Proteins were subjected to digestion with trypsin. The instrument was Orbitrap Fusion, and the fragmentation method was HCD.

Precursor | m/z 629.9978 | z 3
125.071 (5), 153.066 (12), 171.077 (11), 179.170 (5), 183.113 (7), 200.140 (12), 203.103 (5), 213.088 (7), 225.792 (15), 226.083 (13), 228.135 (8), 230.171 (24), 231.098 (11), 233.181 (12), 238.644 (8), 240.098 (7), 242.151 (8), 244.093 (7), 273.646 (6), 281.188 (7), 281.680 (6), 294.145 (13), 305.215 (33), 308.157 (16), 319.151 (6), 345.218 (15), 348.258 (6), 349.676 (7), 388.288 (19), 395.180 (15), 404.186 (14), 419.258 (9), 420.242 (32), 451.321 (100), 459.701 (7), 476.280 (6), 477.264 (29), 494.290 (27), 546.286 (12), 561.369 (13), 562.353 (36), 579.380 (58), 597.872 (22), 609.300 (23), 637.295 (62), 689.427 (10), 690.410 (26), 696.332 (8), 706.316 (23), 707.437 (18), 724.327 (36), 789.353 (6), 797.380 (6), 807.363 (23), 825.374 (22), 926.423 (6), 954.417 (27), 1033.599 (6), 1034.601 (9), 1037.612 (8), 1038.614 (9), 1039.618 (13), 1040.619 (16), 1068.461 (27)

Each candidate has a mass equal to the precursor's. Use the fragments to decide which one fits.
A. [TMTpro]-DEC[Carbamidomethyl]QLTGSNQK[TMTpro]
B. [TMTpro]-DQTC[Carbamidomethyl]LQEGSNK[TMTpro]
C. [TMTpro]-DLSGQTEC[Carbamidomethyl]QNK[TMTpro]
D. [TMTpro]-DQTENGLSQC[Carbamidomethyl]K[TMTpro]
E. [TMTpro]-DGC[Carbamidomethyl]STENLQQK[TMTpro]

Candidate E. How many b and y ions does each candidate match? 3 for A, 2 for B, 2 for C, 2 for D and 10 for E.

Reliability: 0.99
Ions assigned: [(451.321, "y1"), (579.380, "y2"), (707.437, "y3"), (420.242, "b1"), (477.264, "b2"), (637.295, "b3"), (724.327, "b4"), (825.374, "b5"), (954.417, "b6"), (1068.461, "b7"), (561.369, "y2-H2O"), (562.353, "y2-NH3"), (281.680, "y2-NH3²⁺"), (689.427, "y3-H2O"), (690.410, "y3-NH3"), (706.316, "b4-H2O"), (807.363, "b5-H2O"), (609.300, "a3"), (696.332, "a4"), (797.380, "a5"), (926.423, "a6"), (200.140, "int NL-CO"), (203.103, "int TE-CO"), (213.088, "int TE-H2O"), (226.083, "int EN-H2O"), (228.135, "int NL"), (231.098, "int TE"), (242.151, "int LQ"), (244.093, "int EN"), (305.215, "cleaved tag")]